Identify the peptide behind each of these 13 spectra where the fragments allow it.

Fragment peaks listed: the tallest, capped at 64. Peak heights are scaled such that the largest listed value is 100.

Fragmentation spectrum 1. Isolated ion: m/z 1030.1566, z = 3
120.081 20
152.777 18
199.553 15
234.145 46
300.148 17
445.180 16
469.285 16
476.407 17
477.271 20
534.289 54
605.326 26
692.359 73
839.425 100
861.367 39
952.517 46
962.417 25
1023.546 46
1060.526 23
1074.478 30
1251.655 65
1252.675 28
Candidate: GEEFTVQEATPESFEGVDIALFSAGGSVSK (0.90)
Ions assigned:
120.081 20 F immonium
152.777 18 n/a
199.553 15 n/a
234.145 46 y2
300.148 17 n/a
445.180 16 b4-H2O
469.285 16 n/a
476.407 17 n/a
477.271 20 y5
534.289 54 y6
605.326 26 y7
692.359 73 y8
839.425 100 y9
861.367 39 n/a
952.517 46 y10
962.417 25 n/a
1023.546 46 y11
1060.526 23 n/a
1074.478 30 b10-H2O
1251.655 65 y13
1252.675 28 n/a

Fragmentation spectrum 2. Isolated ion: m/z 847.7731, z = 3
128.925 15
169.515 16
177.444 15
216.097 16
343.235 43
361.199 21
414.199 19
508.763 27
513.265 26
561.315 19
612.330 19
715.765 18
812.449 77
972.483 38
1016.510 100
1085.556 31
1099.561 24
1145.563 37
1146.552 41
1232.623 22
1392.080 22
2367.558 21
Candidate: not identified

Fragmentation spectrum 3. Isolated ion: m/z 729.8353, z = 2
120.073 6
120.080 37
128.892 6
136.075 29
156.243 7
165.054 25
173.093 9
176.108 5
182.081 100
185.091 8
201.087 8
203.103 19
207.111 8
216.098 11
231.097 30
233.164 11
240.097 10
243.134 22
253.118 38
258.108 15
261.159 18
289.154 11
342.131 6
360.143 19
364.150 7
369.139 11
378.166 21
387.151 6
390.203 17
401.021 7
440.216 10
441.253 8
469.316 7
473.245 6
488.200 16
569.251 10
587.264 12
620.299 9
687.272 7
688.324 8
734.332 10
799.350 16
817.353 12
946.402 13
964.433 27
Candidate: TEEQVTEFLEAY (0.99)
Ions assigned:
120.073 6 n/a
120.080 37 F immonium
128.892 6 n/a
136.075 29 Y immonium
156.243 7 n/a
165.054 25 n/a
173.093 9 internal EA-CO
176.108 5 n/a
182.081 100 y1
185.091 8 n/a
201.087 8 internal EA
203.103 19 a2
207.111 8 n/a
216.098 11 n/a
231.097 30 b2
233.164 11 internal FL-CO
240.097 10 internal EQ-H2O
243.134 22 internal LE
253.118 38 y2
258.108 15 internal EQ
261.159 18 internal FL
289.154 11 n/a
342.131 6 b3-H2O
360.143 19 b3
364.150 7 y3-H2O
369.139 11 internal EEQ-H2O
378.166 21 internal TEF
387.151 6 internal EEQ
390.203 17 internal EFL
401.021 7 n/a
440.216 10 n/a
441.253 8 n/a
469.316 7 n/a
473.245 6 n/a
488.200 16 b4
569.251 10 b5-H2O
587.264 12 b5
620.299 9 n/a
687.272 7 n/a
688.324 8 b6
734.332 10 n/a
799.350 16 b7-H2O
817.353 12 b7
946.402 13 b8-H2O
964.433 27 b8

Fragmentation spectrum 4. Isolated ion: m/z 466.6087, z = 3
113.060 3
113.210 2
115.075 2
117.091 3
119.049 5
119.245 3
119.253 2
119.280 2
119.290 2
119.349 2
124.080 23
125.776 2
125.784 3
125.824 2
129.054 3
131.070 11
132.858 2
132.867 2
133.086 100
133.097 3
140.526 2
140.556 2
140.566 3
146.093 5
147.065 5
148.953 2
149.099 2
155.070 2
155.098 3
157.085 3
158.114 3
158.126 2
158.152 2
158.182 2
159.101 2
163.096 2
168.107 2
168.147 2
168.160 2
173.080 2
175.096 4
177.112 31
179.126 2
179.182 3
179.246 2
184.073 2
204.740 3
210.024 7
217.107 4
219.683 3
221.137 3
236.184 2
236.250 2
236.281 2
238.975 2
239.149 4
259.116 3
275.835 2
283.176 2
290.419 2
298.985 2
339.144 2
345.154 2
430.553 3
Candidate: none found

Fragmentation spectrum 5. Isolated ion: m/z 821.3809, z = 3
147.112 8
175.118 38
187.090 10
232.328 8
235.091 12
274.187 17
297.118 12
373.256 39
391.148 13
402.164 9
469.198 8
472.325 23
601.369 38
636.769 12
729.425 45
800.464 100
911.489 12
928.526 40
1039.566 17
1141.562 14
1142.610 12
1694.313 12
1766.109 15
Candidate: MMQGQEITEEDNQQAQEVVVR (0.90)
Ions assigned:
147.112 8 n/a
175.118 38 y1
187.090 10 n/a
232.328 8 n/a
235.091 12 a2
274.187 17 y2
297.118 12 n/a
373.256 39 y3
391.148 13 b3
402.164 9 n/a
469.198 8 n/a
472.325 23 y4
601.369 38 y5
636.769 12 n/a
729.425 45 y6
800.464 100 y7
911.489 12 y8-NH3
928.526 40 y8
1039.566 17 y9-NH3
1141.562 14 n/a
1142.610 12 n/a
1694.313 12 n/a
1766.109 15 n/a

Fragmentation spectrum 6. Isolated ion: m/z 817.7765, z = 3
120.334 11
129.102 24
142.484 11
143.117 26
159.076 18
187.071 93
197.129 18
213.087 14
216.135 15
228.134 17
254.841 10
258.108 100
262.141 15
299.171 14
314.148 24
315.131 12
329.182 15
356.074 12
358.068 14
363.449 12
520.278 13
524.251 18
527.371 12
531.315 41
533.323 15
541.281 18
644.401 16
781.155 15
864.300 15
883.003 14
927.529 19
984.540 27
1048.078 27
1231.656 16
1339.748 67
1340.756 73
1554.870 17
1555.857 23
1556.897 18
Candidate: GEAVGANAQVSKPDIQELIGLVDK (0.90)
Ions assigned:
120.334 11 n/a
129.102 24 y1-H2O
142.484 11 n/a
143.117 26 n/a
159.076 18 a2
187.071 93 b2
197.129 18 n/a
213.087 14 internal PD
216.135 15 internal SK
228.134 17 internal QV
254.841 10 n/a
258.108 100 b3
262.141 15 y2
299.171 14 internal AQV
314.148 24 internal NAQ
315.131 12 n/a
329.182 15 n/a
356.074 12 n/a
358.068 14 n/a
363.449 12 n/a
520.278 13 n/a
524.251 18 n/a
527.371 12 n/a
531.315 41 y5
533.323 15 n/a
541.281 18 n/a
644.401 16 y6
781.155 15 n/a
864.300 15 n/a
883.003 14 y16-NH3++
927.529 19 n/a
984.540 27 n/a
1048.078 27 y20++
1231.656 16 n/a
1339.748 67 y12
1340.756 73 y12 isotope
1554.870 17 y14
1555.857 23 n/a
1556.897 18 n/a

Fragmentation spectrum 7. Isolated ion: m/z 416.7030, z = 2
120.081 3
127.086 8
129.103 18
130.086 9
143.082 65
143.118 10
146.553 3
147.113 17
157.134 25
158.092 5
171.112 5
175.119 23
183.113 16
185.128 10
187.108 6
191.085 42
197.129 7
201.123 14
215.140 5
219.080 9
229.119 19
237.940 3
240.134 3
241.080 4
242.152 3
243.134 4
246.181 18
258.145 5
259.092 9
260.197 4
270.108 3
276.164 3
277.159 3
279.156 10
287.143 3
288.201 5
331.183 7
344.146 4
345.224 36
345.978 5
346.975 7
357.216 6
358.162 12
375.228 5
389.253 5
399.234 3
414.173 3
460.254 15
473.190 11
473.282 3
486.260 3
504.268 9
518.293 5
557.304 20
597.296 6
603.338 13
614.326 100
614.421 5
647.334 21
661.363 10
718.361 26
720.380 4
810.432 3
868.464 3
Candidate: SMGPDGLR (0.95)
Ions assigned:
120.081 3 n/a
127.086 8 n/a
129.103 18 n/a
130.086 9 n/a
143.082 65 n/a
143.118 10 n/a
146.553 3 n/a
147.113 17 n/a
157.134 25 n/a
158.092 5 y1-NH3
171.112 5 n/a
175.119 23 y1
183.113 16 n/a
185.128 10 n/a
187.108 6 n/a
191.085 42 a2
197.129 7 n/a
201.123 14 n/a
215.140 5 n/a
219.080 9 b2
229.119 19 n/a
237.940 3 n/a
240.134 3 n/a
241.080 4 n/a
242.152 3 n/a
243.134 4 n/a
246.181 18 n/a
258.145 5 n/a
259.092 9 n/a
260.197 4 n/a
270.108 3 internal GPD
276.164 3 n/a
277.159 3 n/a
279.156 10 y5++
287.143 3 n/a
288.201 5 y2
331.183 7 n/a
344.146 4 n/a
345.224 36 y3
345.978 5 n/a
346.975 7 n/a
357.216 6 n/a
358.162 12 n/a
375.228 5 n/a
389.253 5 n/a
399.234 3 n/a
414.173 3 n/a
460.254 15 y4
473.190 11 n/a
473.282 3 n/a
486.260 3 n/a
504.268 9 n/a
518.293 5 n/a
557.304 20 y5
597.296 6 y6-NH3
603.338 13 n/a
614.326 100 y6
614.421 5 n/a
647.334 21 n/a
661.363 10 n/a
718.361 26 n/a
720.380 4 n/a
810.432 3 n/a
868.464 3 n/a

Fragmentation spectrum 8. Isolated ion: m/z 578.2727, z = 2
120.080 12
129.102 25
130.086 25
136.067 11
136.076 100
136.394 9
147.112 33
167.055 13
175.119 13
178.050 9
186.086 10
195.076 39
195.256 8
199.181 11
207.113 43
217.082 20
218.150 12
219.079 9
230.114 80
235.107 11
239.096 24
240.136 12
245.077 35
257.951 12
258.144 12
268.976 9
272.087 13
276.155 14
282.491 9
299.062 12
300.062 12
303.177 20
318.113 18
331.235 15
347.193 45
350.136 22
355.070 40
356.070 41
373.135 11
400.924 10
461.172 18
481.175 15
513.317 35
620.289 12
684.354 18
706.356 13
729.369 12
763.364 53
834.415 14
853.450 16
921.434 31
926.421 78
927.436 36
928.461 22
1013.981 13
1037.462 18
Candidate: TQYGEMVAEK (0.90)
Ions assigned:
120.080 12 n/a
129.102 25 y1-H2O
130.086 25 y1-NH3
136.067 11 n/a
136.076 100 Y immonium
136.394 9 n/a
147.112 33 y1
167.055 13 n/a
175.119 13 n/a
178.050 9 n/a
186.086 10 n/a
195.076 39 n/a
195.256 8 n/a
199.181 11 n/a
207.113 43 n/a
217.082 20 n/a
218.150 12 n/a
219.079 9 n/a
230.114 80 b2
235.107 11 n/a
239.096 24 n/a
240.136 12 n/a
245.077 35 n/a
257.951 12 n/a
258.144 12 y2-H2O
268.976 9 n/a
272.087 13 n/a
276.155 14 y2
282.491 9 n/a
299.062 12 n/a
300.062 12 n/a
303.177 20 n/a
318.113 18 internal GEM
331.235 15 n/a
347.193 45 y3
350.136 22 internal YGE
355.070 40 n/a
356.070 41 n/a
373.135 11 n/a
400.924 10 n/a
461.172 18 n/a
481.175 15 internal YGEM
513.317 35 n/a
620.289 12 n/a
684.354 18 n/a
706.356 13 n/a
729.369 12 n/a
763.364 53 y7
834.415 14 n/a
853.450 16 n/a
921.434 31 n/a
926.421 78 y8
927.436 36 n/a
928.461 22 n/a
1013.981 13 n/a
1037.462 18 y9-NH3

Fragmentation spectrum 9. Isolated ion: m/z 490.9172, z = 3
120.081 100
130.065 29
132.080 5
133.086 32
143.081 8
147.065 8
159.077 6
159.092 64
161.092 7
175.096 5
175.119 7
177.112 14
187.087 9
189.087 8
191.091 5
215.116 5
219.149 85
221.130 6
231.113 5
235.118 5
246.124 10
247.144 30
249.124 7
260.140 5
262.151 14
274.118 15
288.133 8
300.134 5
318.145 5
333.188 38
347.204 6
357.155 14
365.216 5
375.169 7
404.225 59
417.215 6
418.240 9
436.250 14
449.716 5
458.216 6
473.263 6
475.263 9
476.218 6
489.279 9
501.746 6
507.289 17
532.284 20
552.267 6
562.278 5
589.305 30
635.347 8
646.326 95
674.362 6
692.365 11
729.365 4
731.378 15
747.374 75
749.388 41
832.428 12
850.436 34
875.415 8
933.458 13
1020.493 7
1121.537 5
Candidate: none found

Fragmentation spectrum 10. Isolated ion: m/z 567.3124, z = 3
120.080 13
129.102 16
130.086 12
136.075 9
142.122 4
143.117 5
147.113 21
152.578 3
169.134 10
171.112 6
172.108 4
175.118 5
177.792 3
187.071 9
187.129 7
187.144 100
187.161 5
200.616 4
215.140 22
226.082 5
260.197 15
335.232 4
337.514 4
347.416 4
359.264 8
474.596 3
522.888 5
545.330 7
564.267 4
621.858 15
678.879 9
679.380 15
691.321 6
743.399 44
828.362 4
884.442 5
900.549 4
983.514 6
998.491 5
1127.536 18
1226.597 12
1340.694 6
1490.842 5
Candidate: TIENPTRTEIGEVLK (0.98)
Ions assigned:
120.080 13 n/a
129.102 16 y1-H2O
130.086 12 y1-NH3
136.075 9 n/a
142.122 4 n/a
143.117 5 internal IG-CO
147.113 21 y1
152.578 3 n/a
169.134 10 n/a
171.112 6 internal IG
172.108 4 n/a
175.118 5 n/a
177.792 3 n/a
187.071 9 internal GE
187.129 7 n/a
187.144 100 a2
187.161 5 n/a
200.616 4 n/a
215.140 22 b2
226.082 5 n/a
260.197 15 y2
335.232 4 n/a
337.514 4 n/a
347.416 4 n/a
359.264 8 y3
474.596 3 n/a
522.888 5 n/a
545.330 7 y5
564.267 4 n/a
621.858 15 y11++
678.879 9 y12++
679.380 15 n/a
691.321 6 n/a
743.399 44 y13++
828.362 4 n/a
884.442 5 n/a
900.549 4 n/a
983.514 6 n/a
998.491 5 n/a
1127.536 18 n/a
1226.597 12 n/a
1340.694 6 n/a
1490.842 5 n/a

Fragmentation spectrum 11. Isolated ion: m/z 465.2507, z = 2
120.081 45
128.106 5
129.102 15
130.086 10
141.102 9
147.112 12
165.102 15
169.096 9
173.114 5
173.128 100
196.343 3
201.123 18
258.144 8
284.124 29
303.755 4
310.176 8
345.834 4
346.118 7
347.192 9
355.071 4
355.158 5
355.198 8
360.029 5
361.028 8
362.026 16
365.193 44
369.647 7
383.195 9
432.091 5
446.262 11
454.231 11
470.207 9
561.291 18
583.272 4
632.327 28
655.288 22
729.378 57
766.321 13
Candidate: TVPADVAEK (0.98)
Ions assigned:
120.081 45 n/a
128.106 5 n/a
129.102 15 y1-H2O
130.086 10 y1-NH3
141.102 9 internal PA-CO
147.112 12 y1
165.102 15 n/a
169.096 9 internal PA
173.114 5 n/a
173.128 100 a2
196.343 3 n/a
201.123 18 b2
258.144 8 y2-H2O
284.124 29 internal PAD
303.755 4 n/a
310.176 8 n/a
345.834 4 n/a
346.118 7 n/a
347.192 9 y3
355.071 4 n/a
355.158 5 n/a
355.198 8 n/a
360.029 5 n/a
361.028 8 n/a
362.026 16 n/a
365.193 44 y7++
369.647 7 n/a
383.195 9 internal VPAD
432.091 5 n/a
446.262 11 y4
454.231 11 internal PADVA
470.207 9 n/a
561.291 18 y5
583.272 4 internal PADVAE
632.327 28 y6
655.288 22 n/a
729.378 57 y7
766.321 13 n/a

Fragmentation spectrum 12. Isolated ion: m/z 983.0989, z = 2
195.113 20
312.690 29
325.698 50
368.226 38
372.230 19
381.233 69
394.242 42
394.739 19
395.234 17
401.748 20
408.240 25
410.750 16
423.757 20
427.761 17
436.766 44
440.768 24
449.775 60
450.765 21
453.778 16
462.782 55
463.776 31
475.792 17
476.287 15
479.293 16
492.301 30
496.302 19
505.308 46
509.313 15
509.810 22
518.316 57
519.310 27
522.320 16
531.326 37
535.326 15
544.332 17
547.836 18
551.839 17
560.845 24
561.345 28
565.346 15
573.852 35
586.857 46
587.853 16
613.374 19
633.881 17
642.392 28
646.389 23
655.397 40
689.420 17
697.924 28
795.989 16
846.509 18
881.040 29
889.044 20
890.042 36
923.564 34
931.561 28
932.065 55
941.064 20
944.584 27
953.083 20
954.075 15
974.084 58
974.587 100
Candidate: no confident match

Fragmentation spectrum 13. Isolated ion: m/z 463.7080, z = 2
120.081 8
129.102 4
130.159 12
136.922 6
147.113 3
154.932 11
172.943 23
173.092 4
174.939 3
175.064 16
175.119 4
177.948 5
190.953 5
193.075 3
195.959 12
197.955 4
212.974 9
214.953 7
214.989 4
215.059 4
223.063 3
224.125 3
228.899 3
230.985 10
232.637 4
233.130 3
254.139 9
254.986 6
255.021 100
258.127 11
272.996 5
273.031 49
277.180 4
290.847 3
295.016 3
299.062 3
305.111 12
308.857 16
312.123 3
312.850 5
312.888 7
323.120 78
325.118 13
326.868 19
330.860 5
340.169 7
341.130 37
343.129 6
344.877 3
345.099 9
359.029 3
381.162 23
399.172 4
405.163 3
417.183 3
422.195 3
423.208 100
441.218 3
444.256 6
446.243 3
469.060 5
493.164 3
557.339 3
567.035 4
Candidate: no reliable match

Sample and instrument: Protease used: trypsin. Mass spectrometer Q Exactive HF, fragmentation HCD.